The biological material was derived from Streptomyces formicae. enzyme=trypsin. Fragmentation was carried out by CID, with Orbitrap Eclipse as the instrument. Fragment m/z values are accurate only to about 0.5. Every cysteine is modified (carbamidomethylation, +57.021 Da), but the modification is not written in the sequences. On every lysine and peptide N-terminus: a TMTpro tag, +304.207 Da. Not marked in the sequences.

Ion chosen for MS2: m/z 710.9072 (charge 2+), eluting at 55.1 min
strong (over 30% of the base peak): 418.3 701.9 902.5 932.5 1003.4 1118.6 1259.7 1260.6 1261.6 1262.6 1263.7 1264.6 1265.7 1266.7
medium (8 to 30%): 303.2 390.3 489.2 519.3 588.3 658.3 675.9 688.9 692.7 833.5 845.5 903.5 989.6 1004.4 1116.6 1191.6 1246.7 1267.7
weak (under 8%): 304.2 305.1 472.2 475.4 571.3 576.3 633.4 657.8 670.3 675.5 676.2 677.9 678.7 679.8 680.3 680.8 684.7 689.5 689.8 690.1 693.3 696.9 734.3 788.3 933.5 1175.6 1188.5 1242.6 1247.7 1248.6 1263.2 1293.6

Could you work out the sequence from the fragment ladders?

The precursor at m/z 710.9072, charge 2+, has a neutral mass of 1419.800 Da.

Starting from water plus a proton (19.018), the y series reads from the C-terminus:
y? 303.2: +284.2 = a gap that fits F + H, or H + M(+15.99), or Q + R (order open)
y? 489.2: +186.0 = a gap that fits W, or A + D, or E + G, or S + V (order open)
y? 588.3: +99.1 = V
y? 788.3: +200.0 = a gap that fits A + E, or L/I + S, or T + V (order open)
y? 845.5: +57.2 = G
y? 902.5: +57.0 = G
y? 1003.4: +100.9 = T
Beyond the last y ion, up to the whole peptide (MH+): 417.4 = L/I with the terminal +304.21

b-ion series, N-terminus onward, starting at 1.007 (a proton):
b1 418.3: +417.3 = L/I with the terminal +304.21
b2 519.3: +101.0 = T
b3 576.3: +57.0 = G
b4 633.4: +57.1 = G
b5 734.3: +100.9 = T
b6 833.5: +99.2 = V
b7 932.5: +99.0 = V
b8 989.6: +57.1 = G
b9 1118.6: +129.0 = E
b10 1175.6: +57.0 = G
b11 1246.7: +71.1 = A
Last b ion to MH+ minus water: 156.1 = R

It matches LTGGTVVGEGAR, which is 1419.801 Da by calculation. Note that the steps do not separate L from I.

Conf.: high, 99%
Peaks accounted for:
303.2 → y(3)
390.3 → a(1)
418.3 → b(1)
472.2 → y(5)-NH3
489.2 → y(5)
519.3 → b(2)
571.3 → y(6)-NH3
576.3 → b(3)
588.3 → y(6)
633.4 → b(4)
670.3 → y(7)-NH3
701.9 → p-H2O++
734.3 → b(5)
788.3 → y(8)
833.5 → b(6)
845.5 → y(9)
902.5 → y(10)
903.5 → y(10) iso1
932.5 → b(7)
933.5 → b(7) iso1
989.6 → b(8)
1003.4 → y(11)
1004.4 → y(11) iso1
1118.6 → b(9)
1175.6 → b(10)
1246.7 → b(11)
1247.7 → b(11) iso1